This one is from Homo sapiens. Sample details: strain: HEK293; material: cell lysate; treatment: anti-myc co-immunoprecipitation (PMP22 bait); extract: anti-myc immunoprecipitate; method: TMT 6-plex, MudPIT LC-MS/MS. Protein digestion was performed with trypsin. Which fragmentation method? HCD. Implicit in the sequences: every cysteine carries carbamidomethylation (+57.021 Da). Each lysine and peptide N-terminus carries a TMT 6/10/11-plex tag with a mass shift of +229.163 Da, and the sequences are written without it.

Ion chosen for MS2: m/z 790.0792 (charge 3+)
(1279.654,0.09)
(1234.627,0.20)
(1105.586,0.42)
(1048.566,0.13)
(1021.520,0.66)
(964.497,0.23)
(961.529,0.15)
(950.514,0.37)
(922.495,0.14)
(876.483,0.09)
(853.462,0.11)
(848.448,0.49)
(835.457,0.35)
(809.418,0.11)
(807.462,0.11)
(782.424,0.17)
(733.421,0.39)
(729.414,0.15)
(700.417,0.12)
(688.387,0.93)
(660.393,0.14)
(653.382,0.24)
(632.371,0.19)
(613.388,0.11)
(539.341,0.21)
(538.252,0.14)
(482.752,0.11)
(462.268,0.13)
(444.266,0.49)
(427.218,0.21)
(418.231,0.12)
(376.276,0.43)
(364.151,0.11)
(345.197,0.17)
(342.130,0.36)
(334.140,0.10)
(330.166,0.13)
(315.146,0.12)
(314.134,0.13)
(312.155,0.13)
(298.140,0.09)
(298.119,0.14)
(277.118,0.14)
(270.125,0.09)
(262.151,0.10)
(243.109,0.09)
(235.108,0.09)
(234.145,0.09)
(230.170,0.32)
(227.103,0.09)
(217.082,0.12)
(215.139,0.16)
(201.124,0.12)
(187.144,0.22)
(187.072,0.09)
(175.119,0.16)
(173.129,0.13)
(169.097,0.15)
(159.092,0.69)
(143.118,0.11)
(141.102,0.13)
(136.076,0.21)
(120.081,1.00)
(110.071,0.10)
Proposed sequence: DVPFFEGLEGSIDTGITVSR [99%]
Mods: only the fixed ones
Mass error: -0.1 ppm
Share of listed intensity explained: 59%
Bond coverage: 16 of 19
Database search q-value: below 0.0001
Precursor neutral mass: 2367.216 Da
Annotated peaks: 120.081: F immonium, 173.129: internal-SI-CO, 175.119: y1+, 187.072: internal-EG, 187.144: internal-IT-CO, 201.124: internal-SI, 215.139: internal-IT, 217.082: internal-DT, 230.170: tag ion, 262.151: y2+, 277.118: internal-FE, 312.155: internal-IDT-H2O, 330.166: internal-IDT, 334.140: internal-FEG, 345.197: b1+, 444.266: b2+, 462.268: y4+, 632.371: y6+, 660.393: a4+, 688.387: b4+, 733.421: y7+, 807.462: a5+, 835.457: b5+, 848.448: y8+, 961.529: y9+, 964.497: b6+, 1021.520: b7+, 1048.566: y10+, 1105.586: y11+, 1234.627: y12+